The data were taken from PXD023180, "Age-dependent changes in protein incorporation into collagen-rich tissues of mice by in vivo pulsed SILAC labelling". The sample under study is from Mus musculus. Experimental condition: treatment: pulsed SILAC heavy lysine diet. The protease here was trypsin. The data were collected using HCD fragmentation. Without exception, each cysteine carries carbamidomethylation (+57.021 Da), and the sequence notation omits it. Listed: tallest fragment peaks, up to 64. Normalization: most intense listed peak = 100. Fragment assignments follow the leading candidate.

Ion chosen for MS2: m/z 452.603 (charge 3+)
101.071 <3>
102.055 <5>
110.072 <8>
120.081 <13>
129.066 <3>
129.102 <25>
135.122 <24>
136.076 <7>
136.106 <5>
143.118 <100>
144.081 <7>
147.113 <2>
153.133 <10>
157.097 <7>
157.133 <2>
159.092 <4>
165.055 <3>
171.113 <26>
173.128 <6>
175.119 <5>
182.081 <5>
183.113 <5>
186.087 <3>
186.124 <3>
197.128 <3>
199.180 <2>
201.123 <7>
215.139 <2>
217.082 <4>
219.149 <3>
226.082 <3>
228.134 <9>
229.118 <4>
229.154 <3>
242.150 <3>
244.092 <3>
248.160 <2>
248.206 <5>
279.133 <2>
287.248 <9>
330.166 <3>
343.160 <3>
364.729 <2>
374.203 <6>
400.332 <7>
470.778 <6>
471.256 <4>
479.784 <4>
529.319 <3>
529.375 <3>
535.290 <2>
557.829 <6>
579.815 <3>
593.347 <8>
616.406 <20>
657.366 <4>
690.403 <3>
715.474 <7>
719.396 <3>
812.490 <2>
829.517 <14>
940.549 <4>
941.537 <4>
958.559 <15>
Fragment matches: [(153.133, "y1"), (287.248, "y2"), (400.332, "y3"), (529.375, "y4"), (616.406, "y5"), (715.474, "y6"), (829.517, "y7"), (958.559, "y8"), (479.784, "y8^2"), (529.319, "y9^2"), (557.829, "y10^2"), (593.347, "y11^2"), (171.113, "b2"), (242.150, "b3"), (135.122, "y1-H2O"), (136.106, "y1-NH3"), (812.490, "y7-NH3"), (940.549, "y8-H2O"), (941.537, "y8-NH3"), (470.778, "y8-H2O^2"), (143.118, "a2"), (101.071, "AG-CO internal"), (129.066, "AG internal"), (129.102, "GV-CO internal"), (157.097, "GV internal"), (201.123, "VE-CO internal"), (217.082, "SE internal"), (226.082, "EN-H2O internal"), (228.134, "AGV internal"), (229.118, "VE internal"), (244.092, "EN internal"), (248.206, "LK(+6.02) internal"), (330.166, "SEL internal"), (343.160, "VEN internal"), (102.055, "immonium E")]
Best hit: GLAGVENVSELK(+6.02)K(+6.02), 99%
Modified residues: a heavy SILAC label on K12 and a heavy SILAC label on K13 | Calculated monoisotopic mass: 1354.7859 Da | Explained intensity: 76% | Species: Mus musculus | Precursor neutral mass: 1354.787 Da | Order taken from the database: G1-L2